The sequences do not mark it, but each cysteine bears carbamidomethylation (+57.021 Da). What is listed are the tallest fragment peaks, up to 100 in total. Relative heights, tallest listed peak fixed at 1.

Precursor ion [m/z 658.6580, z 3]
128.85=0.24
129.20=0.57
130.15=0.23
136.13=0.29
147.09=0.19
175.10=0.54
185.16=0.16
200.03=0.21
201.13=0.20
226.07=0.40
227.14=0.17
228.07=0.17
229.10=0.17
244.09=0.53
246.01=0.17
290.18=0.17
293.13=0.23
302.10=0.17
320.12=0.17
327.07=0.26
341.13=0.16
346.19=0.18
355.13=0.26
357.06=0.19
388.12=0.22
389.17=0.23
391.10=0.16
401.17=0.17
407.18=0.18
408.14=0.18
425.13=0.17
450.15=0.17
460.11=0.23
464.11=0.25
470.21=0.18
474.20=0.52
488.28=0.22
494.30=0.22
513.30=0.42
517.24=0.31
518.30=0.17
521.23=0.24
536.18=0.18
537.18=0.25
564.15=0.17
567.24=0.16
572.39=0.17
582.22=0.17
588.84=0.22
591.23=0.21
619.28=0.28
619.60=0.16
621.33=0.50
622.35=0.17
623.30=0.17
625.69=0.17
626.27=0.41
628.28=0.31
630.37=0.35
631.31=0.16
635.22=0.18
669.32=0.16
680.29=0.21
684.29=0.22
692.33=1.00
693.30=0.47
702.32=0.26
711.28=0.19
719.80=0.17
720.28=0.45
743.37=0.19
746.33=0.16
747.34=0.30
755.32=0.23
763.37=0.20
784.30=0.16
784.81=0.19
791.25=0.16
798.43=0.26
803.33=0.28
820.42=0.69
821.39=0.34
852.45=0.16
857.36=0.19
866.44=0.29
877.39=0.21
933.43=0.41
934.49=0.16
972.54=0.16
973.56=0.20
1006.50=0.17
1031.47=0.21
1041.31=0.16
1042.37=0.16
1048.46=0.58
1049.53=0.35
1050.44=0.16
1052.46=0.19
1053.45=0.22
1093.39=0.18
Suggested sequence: N(+0.98)KYEFDKDLQAFALDR
ID confidence: good, 95%
Residues the ladder does not order: N1-K2, F5-D6, A13-L14
Peak assignments: 175.10 (y_1 +R), 290.18 (y_2 +D), 474.20 (y_4 +AL), 621.33 (y_5 +F), 692.33 (y_6 +A), 820.42 (y_7 +Q), 933.43 (y_8 +L), 1048.46 (y_9 +D), 588.84 (y_10(2+) +K), 720.28 (y_12(2+) +FD), 784.30 (y_13(2+) +E), 244.09 (b_2 +N(+0.98)K), 407.18 (b_3 +Y), 536.18 (b_4 +E), 521.23 (b_8(2+)), 803.33 (y_7-NH3), 226.07 (b_2-H2O), 389.17 (b_3-H2O), 136.13 (Y immonium), 622.35 (y_5 iso1), 693.30 (y_6 iso1), 821.39 (y_7 iso1), 934.49 (y_8 iso1), 1049.53 (y_9 iso1)

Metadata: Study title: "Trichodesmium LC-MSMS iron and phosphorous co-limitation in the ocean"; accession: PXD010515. The sample under study is from Trichodesmium erythraeum IMS101. Sample details: strain: IMS101. enzyme=trypsin. These spectra were measured on Orbitrap Fusion. Fragment masses are of low resolution, good to about 0.5 m/z.